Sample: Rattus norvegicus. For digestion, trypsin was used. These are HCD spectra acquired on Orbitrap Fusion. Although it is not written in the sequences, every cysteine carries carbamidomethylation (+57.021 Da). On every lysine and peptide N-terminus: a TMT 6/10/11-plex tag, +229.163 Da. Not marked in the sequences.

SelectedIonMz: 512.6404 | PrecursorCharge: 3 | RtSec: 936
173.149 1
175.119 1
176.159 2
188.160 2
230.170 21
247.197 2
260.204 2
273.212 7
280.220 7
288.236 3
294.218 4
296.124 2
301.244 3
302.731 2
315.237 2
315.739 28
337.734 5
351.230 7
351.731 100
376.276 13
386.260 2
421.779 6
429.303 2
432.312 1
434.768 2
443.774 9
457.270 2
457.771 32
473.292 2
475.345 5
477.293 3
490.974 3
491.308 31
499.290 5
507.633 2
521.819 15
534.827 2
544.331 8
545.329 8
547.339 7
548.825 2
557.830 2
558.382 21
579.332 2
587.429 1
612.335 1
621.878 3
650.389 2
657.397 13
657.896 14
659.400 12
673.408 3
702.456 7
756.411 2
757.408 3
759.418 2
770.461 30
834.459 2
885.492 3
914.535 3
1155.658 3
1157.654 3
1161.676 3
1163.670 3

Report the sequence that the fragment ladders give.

The precursor at m/z 512.6404, charge 3+, has a neutral mass of 1534.899 Da.

We read the y series from the C-terminus, starting from water plus a proton (19.018):
y1 376.276: +357.258 = K(+229.16)
y2 475.345: +99.069 = V
y(n) 834.459: +359.114 = a gap, left open
What remains between the final y ion and the whole peptide (MH+)? 701.45 = perhaps D + K(+229.16), after taking off the terminal +229.16 (order unknown)

b fragments, read from the N-terminus, starting with one proton (1.007):
b1 587.429: +586.422 = K(+229.16) with the terminal +229.16
b2 702.456: +115.027 = D
b4 914.535: +212.079 = perhaps D + P (order unknown)
From the end of the b ladder to the whole peptide (MH+, less water): 603.36 = a gap, left open

Across the two ladders, b 914.535 to the complement of y 475.345: 147.03 = M(+15.99)

Result: KD(212.079 Da)M[Oxidation]VK, incomplete where a mass is shown.

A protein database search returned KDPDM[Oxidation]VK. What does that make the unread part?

- PD: calculated 212.080, observed 212.079
Whole peptide: calculated 1534.900 Da, measured 1534.899.

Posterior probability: 99%
Matched peaks:
mz,ion
230.170,intact tag
294.218,b1^2
351.731,b2^2
376.276,y1
457.771,b4^2
475.345,y2
491.308,prec-64^3
558.382,y3-64
587.429,b1
673.408,y4-64
702.456,b2
770.461,y5-64
834.459,y5
885.492,y6-64
914.535,b4